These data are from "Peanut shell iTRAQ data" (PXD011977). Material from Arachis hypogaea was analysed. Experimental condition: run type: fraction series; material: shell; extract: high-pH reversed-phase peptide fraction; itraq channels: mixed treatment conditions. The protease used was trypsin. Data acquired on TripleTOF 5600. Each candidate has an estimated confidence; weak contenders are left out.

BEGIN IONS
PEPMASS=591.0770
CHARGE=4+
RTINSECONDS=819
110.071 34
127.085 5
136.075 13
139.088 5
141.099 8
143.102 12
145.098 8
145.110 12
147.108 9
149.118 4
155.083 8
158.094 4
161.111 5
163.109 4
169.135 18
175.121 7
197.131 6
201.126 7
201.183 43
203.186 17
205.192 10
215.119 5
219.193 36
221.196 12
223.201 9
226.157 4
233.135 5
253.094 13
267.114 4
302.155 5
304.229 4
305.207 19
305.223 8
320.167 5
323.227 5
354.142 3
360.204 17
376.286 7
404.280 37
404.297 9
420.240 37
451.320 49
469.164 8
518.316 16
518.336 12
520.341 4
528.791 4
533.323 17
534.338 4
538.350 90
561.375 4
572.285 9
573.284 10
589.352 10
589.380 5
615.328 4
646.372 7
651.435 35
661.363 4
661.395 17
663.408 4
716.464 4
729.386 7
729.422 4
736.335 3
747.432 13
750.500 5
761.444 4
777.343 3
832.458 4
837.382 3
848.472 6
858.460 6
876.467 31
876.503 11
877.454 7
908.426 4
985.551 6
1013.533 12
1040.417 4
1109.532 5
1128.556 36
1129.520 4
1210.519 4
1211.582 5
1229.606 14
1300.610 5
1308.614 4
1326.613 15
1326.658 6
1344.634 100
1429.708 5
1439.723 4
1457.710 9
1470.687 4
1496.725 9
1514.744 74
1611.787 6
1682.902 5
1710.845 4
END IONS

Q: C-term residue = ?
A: Residue: lysine (K).

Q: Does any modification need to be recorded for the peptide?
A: Yes. To be listed: an iTRAQ 8-plex tag on the N-terminus and an iTRAQ 8-plex tag on K17.

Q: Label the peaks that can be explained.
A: 451.320 is y_1 +K[+304.2054]; 538.350 is y_2 +S; 651.435 is y_3 +I; 750.500 is y_4 +V; 858.460 is y_13^2; 615.328 is y_15^3 +AG; 404.280 is b_1 +[+304.2054]-V; 518.316 is b_2 +N; 589.352 is b_3 +A; 646.372 is b_4 +G; 747.432 is b_5 +T; 876.467 is b_6 +E; 1013.533 is b_7 +H; 1128.556 is b_8 +D; 1229.606 is b_9 +T; 1344.634 is b_10 +D; 1457.710 is b_11 +L; 1514.744 is b_12 +G; 1611.787 is b_13 +P; 1710.845 is b_14 +V; 520.341 is y_2-18; 729.422 is b_5-18; 1211.582 is b_9-18; 1326.613 is b_10-18; 1439.723 is b_11-18; 1496.725 is b_12-18; 376.286 is a_1; 561.375 is a_3; 848.472 is a_6; 127.085 is internal GP-28; 155.083 is internal GP; 253.094 is internal HD; 354.142 is internal HDT; 469.164 is internal HDTD; 110.071 is immonium H

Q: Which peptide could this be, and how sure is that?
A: [+304.2054]-VNAGTEHDTDLGPVISK[+304.2054]
Assignment confidence: confident, 99%

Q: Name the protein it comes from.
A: methylmalonate-semialdehyde dehydrogenase (CoA acylating) (Ahy_B03g063331, A0A444ZX37), residues 348 to 364; it is shared, with other genes numbering 1.